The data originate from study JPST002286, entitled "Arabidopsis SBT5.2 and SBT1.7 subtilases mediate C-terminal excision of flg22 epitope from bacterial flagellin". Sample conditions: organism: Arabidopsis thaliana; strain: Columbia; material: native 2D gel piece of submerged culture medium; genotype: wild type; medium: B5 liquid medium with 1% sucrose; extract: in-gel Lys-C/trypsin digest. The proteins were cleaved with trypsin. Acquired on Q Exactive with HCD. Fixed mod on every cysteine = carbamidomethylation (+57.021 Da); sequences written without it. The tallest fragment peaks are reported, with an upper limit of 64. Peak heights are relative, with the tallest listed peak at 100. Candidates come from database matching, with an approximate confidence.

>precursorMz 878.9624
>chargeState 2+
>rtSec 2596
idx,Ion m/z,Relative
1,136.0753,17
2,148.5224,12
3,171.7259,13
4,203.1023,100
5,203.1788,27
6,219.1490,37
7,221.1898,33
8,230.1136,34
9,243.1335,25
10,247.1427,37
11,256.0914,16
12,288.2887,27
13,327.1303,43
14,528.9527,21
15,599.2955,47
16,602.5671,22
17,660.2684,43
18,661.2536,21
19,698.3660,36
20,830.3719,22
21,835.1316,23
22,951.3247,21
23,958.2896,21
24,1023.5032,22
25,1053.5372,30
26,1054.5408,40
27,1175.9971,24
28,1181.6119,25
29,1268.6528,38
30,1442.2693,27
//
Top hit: FVLESQGNAIVGFYGR - fairly high
PTMs: none
Share of listed intensity explained: 30%
Bond coverage: 6 of 15
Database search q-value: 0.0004
Measured neutral mass: 1755.910 Da
Order not shown by the fragments: F1-V2, L3-E4, G7-I10, G12-R16
Annotation:
136.0753	immonium Y
219.1490	a2
247.1427	b2
599.2955	y5
698.3660	y6
1053.5372	y10
1181.6119	y11
1268.6528	y12